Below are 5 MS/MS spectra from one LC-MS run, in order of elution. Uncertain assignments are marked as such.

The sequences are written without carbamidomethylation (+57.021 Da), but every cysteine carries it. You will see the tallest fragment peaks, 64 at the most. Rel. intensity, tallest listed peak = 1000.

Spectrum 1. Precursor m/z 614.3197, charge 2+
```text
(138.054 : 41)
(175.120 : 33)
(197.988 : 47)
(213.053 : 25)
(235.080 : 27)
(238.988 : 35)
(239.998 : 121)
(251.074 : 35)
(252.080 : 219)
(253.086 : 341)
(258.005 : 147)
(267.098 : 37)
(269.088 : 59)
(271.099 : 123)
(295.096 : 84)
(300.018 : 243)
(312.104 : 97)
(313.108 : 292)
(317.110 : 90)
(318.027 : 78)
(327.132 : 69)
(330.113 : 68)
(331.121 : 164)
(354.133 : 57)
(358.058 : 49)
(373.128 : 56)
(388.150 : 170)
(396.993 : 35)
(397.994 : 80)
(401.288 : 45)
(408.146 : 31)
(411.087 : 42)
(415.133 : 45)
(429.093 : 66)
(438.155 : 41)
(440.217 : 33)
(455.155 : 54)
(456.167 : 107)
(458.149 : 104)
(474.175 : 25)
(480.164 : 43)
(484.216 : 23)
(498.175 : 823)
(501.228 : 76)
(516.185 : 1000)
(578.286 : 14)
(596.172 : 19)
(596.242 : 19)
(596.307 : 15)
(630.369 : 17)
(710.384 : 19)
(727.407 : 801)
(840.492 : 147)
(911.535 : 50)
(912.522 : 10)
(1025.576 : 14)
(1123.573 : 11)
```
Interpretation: DSNALPNDLIR
Match probability: 99%
Molecular formula: C51H86N16O19; Neutral mass: 1226.625 Da; Order not shown by the fragments: D1-S2, N7-D8
Assignments:
| m/z | ion |
|---|---|
| 175.120 | y1 |
| 317.110 | b3 |
| 327.132 | internal PND |
| 388.150 | b4 |
| 401.288 | y3 |
| 440.217 | internal LPND |
| 501.228 | b5 |
| 630.369 | y5 |
| 710.384 | y6-NH3 |
| 727.407 | y6 |
| 840.492 | y7 |
| 911.535 | y8 |
| 1025.576 | y9 |

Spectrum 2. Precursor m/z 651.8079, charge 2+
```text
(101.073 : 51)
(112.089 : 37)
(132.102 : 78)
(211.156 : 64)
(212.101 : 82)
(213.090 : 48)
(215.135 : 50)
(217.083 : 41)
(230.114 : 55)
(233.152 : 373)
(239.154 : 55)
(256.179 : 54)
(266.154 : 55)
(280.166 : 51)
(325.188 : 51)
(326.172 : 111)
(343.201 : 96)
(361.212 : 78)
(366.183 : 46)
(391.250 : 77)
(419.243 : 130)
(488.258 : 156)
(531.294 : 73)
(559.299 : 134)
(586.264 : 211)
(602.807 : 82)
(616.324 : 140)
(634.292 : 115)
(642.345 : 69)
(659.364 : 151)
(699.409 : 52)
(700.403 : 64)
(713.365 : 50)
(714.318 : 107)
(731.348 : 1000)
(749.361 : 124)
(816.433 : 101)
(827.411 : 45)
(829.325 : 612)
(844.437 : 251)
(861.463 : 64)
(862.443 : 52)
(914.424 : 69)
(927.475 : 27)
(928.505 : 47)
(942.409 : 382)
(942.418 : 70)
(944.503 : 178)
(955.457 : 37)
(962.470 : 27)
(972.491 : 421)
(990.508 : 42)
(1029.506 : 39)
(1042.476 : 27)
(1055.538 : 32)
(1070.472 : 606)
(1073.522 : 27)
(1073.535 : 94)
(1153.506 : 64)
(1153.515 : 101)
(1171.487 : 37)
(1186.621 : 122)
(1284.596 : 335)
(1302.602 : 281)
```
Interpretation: RVYS[+79.9663]AGDIQTL
Match probability: 99%
Molecular formula: C53H88N15O21P; Neutral mass: 1301.601 Da; Order not shown by the fragments: R1-V2, S4-D7
Assignments:
| m/z | ion |
|---|---|
| 101.073 | imm(Q) |
| 132.102 | y1 |
| 230.114 | internal QT |
| 233.152 | y2 |
| 239.154 | b2-NH3 |
| 256.179 | b2 |
| 343.201 | y3-H2O |
| 361.212 | y3 |
| 366.183 | b7-H3PO4^2+ |
| 391.250 | a3 |
| 419.243 | b3 |
| 488.258 | b4-H3PO4 |
| 559.299 | b5-H3PO4 |
| 586.264 | b10^2+ |
| 616.324 | b6-H3PO4 |
| 731.348 | b7-H3PO4 |
| 829.325 | b7 |
| 844.437 | b8-H3PO4 |
| 914.424 | a8 |
| 942.409 | b8 |
| 972.491 | b9-H3PO4 |
| 1042.476 | a9 |
| 1070.472 | b9 |
| 1073.535 | b10-H3PO4 |
| 1153.506 | b10-H2O |

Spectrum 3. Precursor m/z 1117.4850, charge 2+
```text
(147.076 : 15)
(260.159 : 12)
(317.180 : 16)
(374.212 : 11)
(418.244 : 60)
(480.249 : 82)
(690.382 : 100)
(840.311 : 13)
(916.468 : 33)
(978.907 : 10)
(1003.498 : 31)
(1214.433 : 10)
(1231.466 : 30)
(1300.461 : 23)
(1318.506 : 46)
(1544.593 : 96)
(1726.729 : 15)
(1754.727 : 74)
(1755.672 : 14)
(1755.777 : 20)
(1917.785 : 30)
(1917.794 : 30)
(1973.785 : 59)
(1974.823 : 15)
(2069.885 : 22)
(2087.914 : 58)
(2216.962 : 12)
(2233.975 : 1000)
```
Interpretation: NDNSHGTNFEDSPEPIYGIQ
Match probability: 90%
Molecular formula: C95H136N26O37; Neutral mass: 2232.955 Da; Order not shown by the fragments: N1-N8, F9-D11, P13-E14, P15-I16
Assignments:
| m/z | ion |
|---|---|
| 147.076 | y1 |
| 260.159 | y2 |
| 317.180 | y3 |
| 480.249 | y4 |
| 690.382 | y6 |
| 840.311 | b8 |
| 916.468 | y8 |
| 978.907 | b18-H2O^2+ |
| 1003.498 | y9 |
| 1214.433 | b11-NH3 |
| 1231.466 | b11 |
| 1300.461 | b12-H2O |
| 1318.506 | b12 |
| 1544.593 | b14 |
| 1726.729 | a16 |
| 1754.727 | b16 |
| 1917.785 | b17 |
| 1974.823 | b18 |
| 2069.885 | b19-H2O |
| 2087.914 | b19 |
| 2233.975 | prec |

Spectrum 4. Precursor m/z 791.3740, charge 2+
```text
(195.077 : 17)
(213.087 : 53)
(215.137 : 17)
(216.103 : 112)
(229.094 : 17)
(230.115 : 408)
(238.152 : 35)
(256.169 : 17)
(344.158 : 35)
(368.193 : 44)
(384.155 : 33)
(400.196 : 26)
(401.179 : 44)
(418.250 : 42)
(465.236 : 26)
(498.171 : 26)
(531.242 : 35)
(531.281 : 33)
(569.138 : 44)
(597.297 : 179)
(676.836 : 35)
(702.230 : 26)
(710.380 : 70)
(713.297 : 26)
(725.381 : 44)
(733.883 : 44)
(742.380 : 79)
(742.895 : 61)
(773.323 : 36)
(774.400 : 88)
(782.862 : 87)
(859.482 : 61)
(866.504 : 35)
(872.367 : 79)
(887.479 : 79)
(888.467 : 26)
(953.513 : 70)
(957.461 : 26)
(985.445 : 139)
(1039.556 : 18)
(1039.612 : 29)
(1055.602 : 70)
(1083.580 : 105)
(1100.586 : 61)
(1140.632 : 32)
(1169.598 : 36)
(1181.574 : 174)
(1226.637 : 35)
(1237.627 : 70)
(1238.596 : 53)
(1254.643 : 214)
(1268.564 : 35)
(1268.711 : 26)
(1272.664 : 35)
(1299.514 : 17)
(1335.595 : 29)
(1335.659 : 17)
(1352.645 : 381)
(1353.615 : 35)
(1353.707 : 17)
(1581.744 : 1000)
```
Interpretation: SQVS[+79.9663]FSRLPVGNPN
Match probability: 95%
Molecular formula: C65H105N20O24P; Neutral mass: 1580.733 Da; Order not shown by the fragments: S1-S4, S6-R7, P9-V10, P13-N14
Assignments:
| m/z | ion |
|---|---|
| 213.087 | y2-NH3 |
| 230.115 | y2 |
| 344.158 | y3 |
| 368.193 | internal PVGN |
| 384.155 | y4-NH3 |
| 401.179 | y4 |
| 597.297 | y6 |
| 710.380 | y7 |
| 742.380 | prec-H3PO4^2+ |
| 774.400 | b7-H3PO4 |
| 782.862 | prec-NH3^2+ |
| 872.367 | b7 |
| 887.479 | b8-H3PO4 |
| 953.513 | y9 |
| 957.461 | a8 |
| 985.445 | b8 |
| 1083.580 | b10-H3PO4 |
| 1100.586 | y10 |
| 1140.632 | b11-H3PO4 |
| 1169.598 | y11-H3PO4 |
| 1181.574 | b10 |
| 1238.596 | b11 |
| 1254.643 | b12-H3PO4 |
| 1335.595 | b12-NH3 |
| 1352.645 | b12 |
| 1581.744 | prec |

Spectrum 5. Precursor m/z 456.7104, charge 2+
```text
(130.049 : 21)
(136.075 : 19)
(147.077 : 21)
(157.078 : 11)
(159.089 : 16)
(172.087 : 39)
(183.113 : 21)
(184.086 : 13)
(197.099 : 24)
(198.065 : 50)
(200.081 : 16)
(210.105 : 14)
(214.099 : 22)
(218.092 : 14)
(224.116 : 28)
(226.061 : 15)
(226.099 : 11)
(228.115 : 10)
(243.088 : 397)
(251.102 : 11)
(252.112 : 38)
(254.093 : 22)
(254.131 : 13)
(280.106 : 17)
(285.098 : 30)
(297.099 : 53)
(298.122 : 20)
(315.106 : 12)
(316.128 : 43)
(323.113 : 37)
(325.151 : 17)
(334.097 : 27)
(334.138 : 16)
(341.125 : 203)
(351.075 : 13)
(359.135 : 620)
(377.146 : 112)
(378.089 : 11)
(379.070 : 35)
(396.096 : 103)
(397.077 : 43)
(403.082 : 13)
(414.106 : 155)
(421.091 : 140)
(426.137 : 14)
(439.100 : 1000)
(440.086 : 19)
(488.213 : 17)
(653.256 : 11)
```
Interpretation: unknown
Neutral mass: 911.406 Da

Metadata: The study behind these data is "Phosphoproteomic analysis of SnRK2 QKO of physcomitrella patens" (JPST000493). Conditions of this sample: organism: Physcomitrella patens. Digestion protease: trypsin. These spectra were measured on TripleTOF 5600.